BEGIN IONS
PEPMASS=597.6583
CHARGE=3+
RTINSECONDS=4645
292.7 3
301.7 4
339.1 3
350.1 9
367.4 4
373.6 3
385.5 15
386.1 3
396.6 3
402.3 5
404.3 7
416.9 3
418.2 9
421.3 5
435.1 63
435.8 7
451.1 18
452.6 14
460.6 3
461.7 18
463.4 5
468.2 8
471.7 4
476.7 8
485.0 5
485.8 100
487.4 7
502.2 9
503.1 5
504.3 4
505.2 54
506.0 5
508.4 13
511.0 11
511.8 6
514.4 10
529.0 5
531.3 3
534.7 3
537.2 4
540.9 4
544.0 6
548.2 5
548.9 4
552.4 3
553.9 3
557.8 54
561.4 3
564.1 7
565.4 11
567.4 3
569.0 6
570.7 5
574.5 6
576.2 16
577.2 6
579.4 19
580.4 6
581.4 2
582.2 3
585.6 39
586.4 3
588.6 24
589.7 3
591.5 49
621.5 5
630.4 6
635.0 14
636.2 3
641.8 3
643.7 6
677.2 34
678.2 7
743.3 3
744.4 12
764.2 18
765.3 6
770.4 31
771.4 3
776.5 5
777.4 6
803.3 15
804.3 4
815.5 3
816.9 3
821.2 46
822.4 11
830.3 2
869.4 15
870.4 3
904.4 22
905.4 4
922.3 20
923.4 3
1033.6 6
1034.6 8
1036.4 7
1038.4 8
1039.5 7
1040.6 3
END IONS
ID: [TMTpro]-VTPPAVTGSPEFER (confident)
Modifications: a TMTpro tag on the N-terminus
Calculated mass: 1789.9535 Da
Precursor error: -0.2 ppm
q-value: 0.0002
Species: Homo sapiens
Order not fixed by the main ion series: V1-T2, P10-E11, E13-R14
Interpreted peaks: 451.1 (y3); 677.2 (y5); 764.2 (y6); 821.2 (y7); 922.3 (y8); 461.7 (y8^2); 511.0 (y9^2); 643.7 (y12^2); 505.2 (b2); 350.1 (b4^2); 770.4 (b5); 869.4 (b6); 485.8 (b7^2); 514.4 (b8^2); 557.8 (b9^2); 744.4 (b12^2); 803.3 (y7-18); 452.6 (y8-18^2); 502.2 (y9-18^2); 591.5 (prec-18^3); 506.0 (b2 isotope); 678.2 (y5 isotope); 765.3 (y6 isotope); 771.4 (b5 isotope); 804.3 (y7-18 isotope); 822.4 (y7 isotope); 870.4 (b6 isotope); 923.4 (y8 isotope)

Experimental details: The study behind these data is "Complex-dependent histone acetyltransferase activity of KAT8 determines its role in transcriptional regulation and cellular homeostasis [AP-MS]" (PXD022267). The analysed material came from Homo sapiens. Conditions of this sample: strain: THP-1; material: cells, anti-FLAG immunoprecipitate; treatment: anti-FLAG pull-down; mixed bait: parental, FLAG-KANSL2, FLAG-KANSL3, FLAG-KAT8. The protease used was trypsin. The peptide ions were fragmented by CID; the mass spectrometer was Orbitrap Fusion Lumos. Fragment m/z values are accurate only to about 0.5.